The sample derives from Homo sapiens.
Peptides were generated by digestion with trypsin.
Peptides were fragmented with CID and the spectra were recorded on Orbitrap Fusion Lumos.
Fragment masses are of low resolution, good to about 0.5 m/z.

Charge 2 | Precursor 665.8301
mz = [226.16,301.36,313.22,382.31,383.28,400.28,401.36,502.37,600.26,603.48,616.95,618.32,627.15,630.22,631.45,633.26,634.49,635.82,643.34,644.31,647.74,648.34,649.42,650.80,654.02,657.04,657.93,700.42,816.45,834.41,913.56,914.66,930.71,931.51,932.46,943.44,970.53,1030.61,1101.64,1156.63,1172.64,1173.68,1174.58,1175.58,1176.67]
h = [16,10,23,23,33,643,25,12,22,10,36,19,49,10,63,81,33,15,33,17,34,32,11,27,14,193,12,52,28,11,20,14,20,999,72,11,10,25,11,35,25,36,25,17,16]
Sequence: [+229.1629]-ASNEGQDPQR
Confidence: confident, 99%
Mods: a TMT 6/10/11-plex tag on the N-terminus
Molecular formula: C50[13C]4H88N17[15N]O21
Calculated monoisotopic mass: 1329.6476 Da
Error: -1.5 ppm
Bonds covered: 7 of 9
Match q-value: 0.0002
Measured neutral mass: 1329.646 Da
Ions assigned: 313.22 -> y5-H2O²⁺, 382.31 -> y3-H2O, 383.28 -> y3-NH3, 400.28 -> y3, 401.36 -> y3 13C, 502.37 -> b3, 631.45 -> b4, 643.34 -> y5, 644.31 -> y5 13C, 657.04 -> precursor-H2O²⁺, 700.42 -> y6, 816.45 -> b6, 913.56 -> b7-H2O, 914.66 -> b7-H2O 13C, 931.51 -> b7, 932.46 -> b7 13C, 1030.61 -> y9, 1156.63 -> b9